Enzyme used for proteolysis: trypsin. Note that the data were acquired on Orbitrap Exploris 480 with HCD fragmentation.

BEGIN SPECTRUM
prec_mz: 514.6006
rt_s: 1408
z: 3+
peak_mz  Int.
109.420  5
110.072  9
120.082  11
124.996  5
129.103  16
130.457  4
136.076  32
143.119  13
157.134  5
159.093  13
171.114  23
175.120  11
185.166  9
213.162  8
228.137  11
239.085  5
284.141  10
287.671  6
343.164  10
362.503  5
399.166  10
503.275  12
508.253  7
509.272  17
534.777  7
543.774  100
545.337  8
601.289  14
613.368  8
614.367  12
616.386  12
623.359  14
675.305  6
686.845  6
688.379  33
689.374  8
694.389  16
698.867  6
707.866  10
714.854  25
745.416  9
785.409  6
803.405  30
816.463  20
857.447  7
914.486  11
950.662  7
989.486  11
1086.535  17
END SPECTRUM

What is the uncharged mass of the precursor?
Evaluating 3 × (m/z − 1.00728) gives 1540.780 Da.

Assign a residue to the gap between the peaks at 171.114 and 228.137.
Gap 57.023: glycine (G), residue mass 57.021.

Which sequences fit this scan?
LGGLDPWDGGAAERK
Estimated confidence: 99%

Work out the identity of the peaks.
543.774 → y(10)^2+
688.379 → y(7)
803.405 → y(8)
714.854 → y(14)^2+
171.114 → b(2)
1086.535 → y(10)
129.103 → y(1)-H2O
601.289 → y(11)^2+
143.119 → a(2)
159.093 → immonium W
989.486 → y(9)
228.137 → b(3)
343.164 → internal GGLD
399.166 → internal DPW
284.141 → internal PW
287.671 → y(5)^2+